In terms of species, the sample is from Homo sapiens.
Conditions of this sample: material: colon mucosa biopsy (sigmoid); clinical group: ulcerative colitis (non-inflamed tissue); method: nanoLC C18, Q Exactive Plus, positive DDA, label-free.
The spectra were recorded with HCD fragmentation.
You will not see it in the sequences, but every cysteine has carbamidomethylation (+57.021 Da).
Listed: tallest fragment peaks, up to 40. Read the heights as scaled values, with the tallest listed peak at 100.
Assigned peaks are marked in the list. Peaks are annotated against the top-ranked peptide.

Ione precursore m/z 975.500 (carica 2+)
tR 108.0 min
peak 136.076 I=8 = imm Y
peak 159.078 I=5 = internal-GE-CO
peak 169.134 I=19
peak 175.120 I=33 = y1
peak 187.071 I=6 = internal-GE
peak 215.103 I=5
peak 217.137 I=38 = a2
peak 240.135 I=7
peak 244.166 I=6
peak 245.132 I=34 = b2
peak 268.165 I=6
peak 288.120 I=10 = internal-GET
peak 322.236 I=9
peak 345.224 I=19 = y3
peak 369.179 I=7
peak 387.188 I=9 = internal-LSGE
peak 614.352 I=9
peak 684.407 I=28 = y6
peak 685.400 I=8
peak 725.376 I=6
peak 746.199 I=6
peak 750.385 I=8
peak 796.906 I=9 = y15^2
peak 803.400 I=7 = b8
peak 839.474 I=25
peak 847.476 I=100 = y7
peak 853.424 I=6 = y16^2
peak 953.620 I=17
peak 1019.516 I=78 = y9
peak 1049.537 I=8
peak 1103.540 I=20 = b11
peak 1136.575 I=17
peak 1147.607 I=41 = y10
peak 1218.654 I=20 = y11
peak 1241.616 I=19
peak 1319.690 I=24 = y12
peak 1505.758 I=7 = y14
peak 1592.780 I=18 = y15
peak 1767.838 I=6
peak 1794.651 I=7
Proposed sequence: IMLSGETAKGDYPLEAVR
Match confidence: firm
Mods: none
Elemental formula: C85H140N22O28S
Share of listed intensity explained: 73%
Cleavages seen: 11 of 17
Precursor neutral mass: 1948.985 Da
Residues the ladder does not order: I1-M2, G5-E6, G10-D11, P13-E15, A16-V17